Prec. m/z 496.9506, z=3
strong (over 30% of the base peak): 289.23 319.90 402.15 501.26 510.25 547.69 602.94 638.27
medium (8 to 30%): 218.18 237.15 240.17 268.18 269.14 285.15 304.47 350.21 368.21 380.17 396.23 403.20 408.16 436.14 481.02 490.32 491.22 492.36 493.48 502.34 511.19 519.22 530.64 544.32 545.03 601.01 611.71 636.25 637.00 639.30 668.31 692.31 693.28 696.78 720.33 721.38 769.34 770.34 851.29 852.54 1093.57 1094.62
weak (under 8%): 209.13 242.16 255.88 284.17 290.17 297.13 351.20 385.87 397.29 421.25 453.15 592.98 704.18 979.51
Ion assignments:
- 218.18: y2 +AK
- 289.23: y3 +A
- 402.15: y4 +I
- 501.26: y5 +V
- 638.27: y6 +H
- 319.90: y6^2
- 769.34: y7 +M
- 979.51: y9 +PL
- 490.32: y9^2
- 519.22: y10^2 +G
- 1093.57: y11 +G
- 547.69: y11^2
- 611.71: y12^2 +Q
- 408.16: y12^3
- 668.31: y13^2 +I
- 696.78: y14^2 +G
- 268.18: b3 +PGI
- 396.23: b4 +Q
- 453.15: b5 +G
- 510.25: b6 +G
- 304.47: b7^2 +P
- 720.33: b8 +L
- 851.29: b9 +M
- 544.32: b11^2 +HV
- 601.01: b12^2 +I
- 636.25: b13^2 +A
- 436.14: b5-NH3
- 240.17: a3
- 368.21: a4
- 491.22: parent-H2O^3
- 403.20: y4 isotope
- 502.34: y5 isotope
- 511.19: b6 isotope
- 639.30: y6 isotope
- 770.34: y7 isotope
Sequence: PGIQGGPLMHVIAAK, 99%
Precursor error: +1.2 ppm; Share of listed intensity explained: 64%; Cleavages seen: 13 of 14; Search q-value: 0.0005; Observed mass: 1487.830 Da; Order taken from the database: A14-K15

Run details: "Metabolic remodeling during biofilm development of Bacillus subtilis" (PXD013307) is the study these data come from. The sample material stems from Bacillus subtilis subsp. subtilis NCIB 3610 = ATCC 6051 = DSM 10. The peptides result from digestion with trypsin. MS/MS fragmentation: HCD. The fragment scans are low resolution (about ±0.5 m/z).